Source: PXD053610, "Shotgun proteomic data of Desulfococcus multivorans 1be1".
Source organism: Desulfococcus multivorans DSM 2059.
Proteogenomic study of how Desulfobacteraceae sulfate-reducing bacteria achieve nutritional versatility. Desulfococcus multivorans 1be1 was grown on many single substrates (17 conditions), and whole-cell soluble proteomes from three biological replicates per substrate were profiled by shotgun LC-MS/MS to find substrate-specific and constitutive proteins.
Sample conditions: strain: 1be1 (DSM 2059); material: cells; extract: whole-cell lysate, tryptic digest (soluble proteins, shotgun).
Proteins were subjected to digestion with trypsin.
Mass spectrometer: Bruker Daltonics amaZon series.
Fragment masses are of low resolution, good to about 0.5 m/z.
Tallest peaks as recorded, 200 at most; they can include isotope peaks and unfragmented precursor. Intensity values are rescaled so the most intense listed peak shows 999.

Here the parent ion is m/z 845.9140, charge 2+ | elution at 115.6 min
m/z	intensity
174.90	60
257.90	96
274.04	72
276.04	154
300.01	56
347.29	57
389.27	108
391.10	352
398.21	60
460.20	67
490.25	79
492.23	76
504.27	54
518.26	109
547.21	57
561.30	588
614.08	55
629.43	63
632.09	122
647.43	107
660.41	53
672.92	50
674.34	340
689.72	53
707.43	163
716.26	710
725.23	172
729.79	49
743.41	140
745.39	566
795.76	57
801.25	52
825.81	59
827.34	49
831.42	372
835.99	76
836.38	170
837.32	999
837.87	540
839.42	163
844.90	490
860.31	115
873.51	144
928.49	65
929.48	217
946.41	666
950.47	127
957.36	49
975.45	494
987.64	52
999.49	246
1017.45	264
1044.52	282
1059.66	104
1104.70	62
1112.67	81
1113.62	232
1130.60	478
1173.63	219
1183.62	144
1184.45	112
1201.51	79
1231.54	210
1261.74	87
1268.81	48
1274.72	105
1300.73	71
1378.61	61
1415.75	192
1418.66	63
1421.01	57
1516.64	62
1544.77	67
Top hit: GAIAFGDLDDPESEVR, probability 99%
Theoretical neutral mass: 1689.7846 Da | Bond coverage: 10 of 15 | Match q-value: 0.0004 | Source protein: 4Fe-4S ferredoxin, iron-sulpur binding domain-containing protein (dsmv_2239, S7V3L7) | Observed mass: 1689.813 Da
Annotation: y2 = 274.04; b5 = 460.20; y4 = 490.25; y12(2+) = 689.72; y6 = 716.26; y13(2+) = 725.23; b8 = 745.39; y7 = 831.42; precursor-H2O(2+) = 837.32; precursor-NH3(2+) = 837.87; b9 = 860.31; y8-H2O = 928.49; y8-NH3 = 929.48; y8 = 946.41; b10-H2O = 957.36; b10 = 975.45; a11 = 1044.52; y9 = 1059.66; b12-H2O = 1183.62; b12-H2O iso1 = 1184.45; b12 = 1201.51; y11 = 1231.54; y12 = 1378.61; b15 = 1516.64; y14-H2O = 1544.77